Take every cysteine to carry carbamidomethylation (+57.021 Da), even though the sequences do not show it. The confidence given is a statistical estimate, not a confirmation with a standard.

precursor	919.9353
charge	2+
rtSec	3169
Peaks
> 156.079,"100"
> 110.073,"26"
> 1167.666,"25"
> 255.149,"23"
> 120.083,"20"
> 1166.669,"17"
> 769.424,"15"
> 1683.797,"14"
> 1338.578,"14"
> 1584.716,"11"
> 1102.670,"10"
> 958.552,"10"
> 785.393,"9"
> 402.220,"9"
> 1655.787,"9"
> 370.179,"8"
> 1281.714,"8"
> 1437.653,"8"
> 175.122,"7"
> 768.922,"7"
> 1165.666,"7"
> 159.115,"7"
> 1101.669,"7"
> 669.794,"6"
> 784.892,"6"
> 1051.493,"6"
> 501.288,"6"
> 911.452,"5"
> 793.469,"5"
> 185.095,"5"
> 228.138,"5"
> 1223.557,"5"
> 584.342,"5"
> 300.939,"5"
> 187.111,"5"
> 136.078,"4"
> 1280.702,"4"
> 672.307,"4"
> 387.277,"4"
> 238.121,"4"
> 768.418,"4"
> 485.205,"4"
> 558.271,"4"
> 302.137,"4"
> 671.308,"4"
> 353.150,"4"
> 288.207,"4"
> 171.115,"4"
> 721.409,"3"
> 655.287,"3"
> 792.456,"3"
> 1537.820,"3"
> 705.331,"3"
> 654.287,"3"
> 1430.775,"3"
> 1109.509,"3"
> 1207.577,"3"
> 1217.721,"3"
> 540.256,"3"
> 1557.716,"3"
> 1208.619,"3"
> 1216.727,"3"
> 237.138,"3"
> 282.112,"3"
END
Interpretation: GFGFIEREDGDDVFVH, 0.90
Modified residues: none
Formula: C83H115N21O27
Mass error: +15.7 ppm
Bonds covered: 6 of 15
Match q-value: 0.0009
Peptide ends: one end was not made by the enzyme
Fragment assignments: 110.07 -> imm H | 120.08 -> imm F | 156.08 -> y1 | 237.14 -> y2-H2O | 255.15 -> y2 | 402.22 -> y3 | 501.29 -> y4 | 669.79 -> b12(2+) | 1051.49 -> b9 | 1223.56 -> b11 | 1338.58 -> b12 | 1437.65 -> b13 | 1584.72 -> b14 | 1655.79 -> a15 | 1683.80 -> b15

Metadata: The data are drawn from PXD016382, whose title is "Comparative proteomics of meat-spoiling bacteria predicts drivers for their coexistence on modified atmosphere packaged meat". Experimental condition: material: bacterial cells; medium: meat simulation medium; time: exponential growth phase. Enzymatic digestion was performed using trypsin. Measured on Q Exactive HF-X (HCD).